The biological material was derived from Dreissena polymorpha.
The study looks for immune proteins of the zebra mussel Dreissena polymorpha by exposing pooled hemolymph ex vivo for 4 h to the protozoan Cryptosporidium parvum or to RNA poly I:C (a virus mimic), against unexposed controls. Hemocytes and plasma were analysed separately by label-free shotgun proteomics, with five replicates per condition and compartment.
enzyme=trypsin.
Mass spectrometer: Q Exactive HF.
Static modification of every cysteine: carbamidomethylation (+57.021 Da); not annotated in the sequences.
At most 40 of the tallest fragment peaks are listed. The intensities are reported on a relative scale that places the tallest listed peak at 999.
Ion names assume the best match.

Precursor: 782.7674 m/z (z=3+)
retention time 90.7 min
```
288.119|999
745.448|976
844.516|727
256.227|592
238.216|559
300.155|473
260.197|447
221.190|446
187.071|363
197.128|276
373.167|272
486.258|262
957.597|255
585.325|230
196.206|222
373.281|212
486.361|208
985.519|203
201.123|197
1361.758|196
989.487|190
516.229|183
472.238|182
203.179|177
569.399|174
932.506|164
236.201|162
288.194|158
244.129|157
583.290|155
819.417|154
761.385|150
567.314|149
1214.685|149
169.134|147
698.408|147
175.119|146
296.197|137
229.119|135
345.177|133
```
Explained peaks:
m/z 187.071: internal GE
m/z 201.123: internal ID-CO
m/z 229.119: internal ID
m/z 244.129: internal DK
m/z 260.197: y2
m/z 288.119: b3
m/z 300.155: internal GEI
m/z 373.281: y3
m/z 472.238: internal DLDK
m/z 486.361: y4
m/z 516.229: b5
m/z 745.448: y7
m/z 844.516: y8
m/z 957.597: y9
m/z 985.519: b9
m/z 1214.685: y11
m/z 1361.758: y12
Peptide: TGEIDLDKLFEQLVGSDLILK
Reliability: high, 99%
Modifications: none | Mass error: +3.1 ppm | Cleavages seen: 10 of 20 | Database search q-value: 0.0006 | Protein: Platelet-derived growth factor (PDGF) family profile domain-containing protein (DPMN_116218, A0A9D4QTC7) | Residues: 242-262 | Specificity: one end was not made by the enzyme